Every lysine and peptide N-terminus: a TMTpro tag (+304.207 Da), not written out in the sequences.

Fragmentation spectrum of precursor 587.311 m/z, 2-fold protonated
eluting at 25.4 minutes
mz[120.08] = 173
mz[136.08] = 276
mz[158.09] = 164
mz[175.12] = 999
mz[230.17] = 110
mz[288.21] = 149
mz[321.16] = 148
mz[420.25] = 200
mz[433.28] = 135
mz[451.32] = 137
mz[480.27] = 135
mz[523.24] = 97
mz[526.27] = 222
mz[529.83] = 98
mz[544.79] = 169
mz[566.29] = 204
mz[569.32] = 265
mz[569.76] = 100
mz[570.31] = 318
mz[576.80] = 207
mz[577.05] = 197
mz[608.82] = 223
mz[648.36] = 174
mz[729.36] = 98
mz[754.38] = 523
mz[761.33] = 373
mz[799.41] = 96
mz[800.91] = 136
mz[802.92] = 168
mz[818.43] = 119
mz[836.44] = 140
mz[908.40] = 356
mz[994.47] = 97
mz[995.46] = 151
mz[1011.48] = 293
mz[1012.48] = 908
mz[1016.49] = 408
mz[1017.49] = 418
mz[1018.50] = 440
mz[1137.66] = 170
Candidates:
* DVESTYR | very strong
Modifications: only the fixed ones
Chemical formula: C44[13C]7H81N11[15N]2O18
Monoisotopic mass: 1172.5998 Da
Matched intensity: 30%
Protein match: Dual specificity protein kinase CLK4 (Clk4, O35493)
Residues: 92-98
Species: Mus musculus
Observed mass: 1172.607 Da
Residues the ladder does not order: V2-E3, S4-T5
Fragment ions: 175.12 (y1); 526.27 (y4); 754.38 (y6); 420.25 (b1); 648.36 (b3); 836.44 (b5); 158.09 (y1-NH3); 321.16 (y2-NH3); 818.43 (b5-H2O); 136.08 (Imm-Y)

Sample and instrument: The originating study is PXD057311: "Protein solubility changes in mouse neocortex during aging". The sample is from Mus musculus. The study examines how protein solubility changes in mouse neocortex during aging, profiling the insoluble proteome (insolubilome) as a readout of proteostasis. Neocortex tissue fractions from mice of different ages were labelled with 18-plex TMT, pooled and fractionated, so every run contains all conditions. Recorded for this sample: run type: fraction series; material: neocortex; fraction: basic pH fraction 30. The digest was prepared with trypsin. Instrument and fragmentation method: Orbitrap Exploris 480, HCD.